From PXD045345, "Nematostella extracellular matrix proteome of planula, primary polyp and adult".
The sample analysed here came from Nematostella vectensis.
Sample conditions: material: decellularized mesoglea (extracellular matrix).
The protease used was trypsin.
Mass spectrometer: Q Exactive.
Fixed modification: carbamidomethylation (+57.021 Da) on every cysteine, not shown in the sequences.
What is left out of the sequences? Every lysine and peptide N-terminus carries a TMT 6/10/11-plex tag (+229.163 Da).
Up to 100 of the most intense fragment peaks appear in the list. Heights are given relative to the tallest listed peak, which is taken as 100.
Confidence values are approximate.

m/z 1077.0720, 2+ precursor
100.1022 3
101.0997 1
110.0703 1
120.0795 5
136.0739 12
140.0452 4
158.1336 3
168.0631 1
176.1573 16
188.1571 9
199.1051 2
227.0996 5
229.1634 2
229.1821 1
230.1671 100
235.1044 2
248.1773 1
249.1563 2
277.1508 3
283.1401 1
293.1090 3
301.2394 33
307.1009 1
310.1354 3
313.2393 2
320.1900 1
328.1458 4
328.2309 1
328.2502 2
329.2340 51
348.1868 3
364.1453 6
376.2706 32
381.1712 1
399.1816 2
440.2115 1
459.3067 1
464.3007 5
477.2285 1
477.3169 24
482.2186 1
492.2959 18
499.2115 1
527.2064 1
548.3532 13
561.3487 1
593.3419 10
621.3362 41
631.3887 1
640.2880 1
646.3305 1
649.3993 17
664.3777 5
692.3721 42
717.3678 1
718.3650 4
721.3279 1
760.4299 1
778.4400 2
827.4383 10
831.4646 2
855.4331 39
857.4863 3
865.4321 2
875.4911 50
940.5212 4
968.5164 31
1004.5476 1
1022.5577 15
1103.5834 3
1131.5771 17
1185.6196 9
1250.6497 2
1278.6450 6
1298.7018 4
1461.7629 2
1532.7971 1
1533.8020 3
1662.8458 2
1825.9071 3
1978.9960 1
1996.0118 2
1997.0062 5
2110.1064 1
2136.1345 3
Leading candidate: VYEAYLYFPETATK
Posterior probability: 0.99
Alternatives: none
Modifications: only the fixed ones
Molecular formula: C98[13C]8H155N17[15N]2O28
Calculated mass: 2152.1498 Da
Error: -9.4 ppm
Matched intensity: 88%
Cleavages seen: 13 of 13
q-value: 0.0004
Organism: Nematostella vectensis
Measured neutral mass: 2152.129 Da
Residues whose order the peaks leave open: none
Ion assignments:
230.1671 whole tag
329.2340 b1
875.4911 y6
692.3721 b4
621.3362 b3
855.4331 b5
301.2394 a1
376.2706 y1
968.5164 b6
477.3169 y2
492.2959 b2
649.3993 y4
1131.5771 b7
1022.5577 y7
548.3532 y3
136.0739 imm Y
593.3419 a3
827.4383 a5
1185.6196 y8
1278.6450 b8
364.1453 internal YEA
664.3777 a4
464.3007 a2
120.0795 imm F
227.0996 internal PE
1298.7018 y9
328.1458 internal PET
940.5212 a6
277.1508 internal YL
857.4863 y6-H2O
1103.5834 a7
310.1354 internal PET-H2O
293.1090 internal YE
348.1868 internal AYL
778.4400 y5
1461.7629 y10
249.1563 internal YL-CO
235.1044 internal AY
399.1816 internal PETA
1250.6497 a8
199.1051 internal PE-CO
527.2064 internal YEAY
1004.5476 y7-H2O
477.2285 internal EAYL
459.3067 y2-H2O
1532.7971 y11
631.3887 y4-H2O
440.2115 internal YLY
760.4299 y5-H2O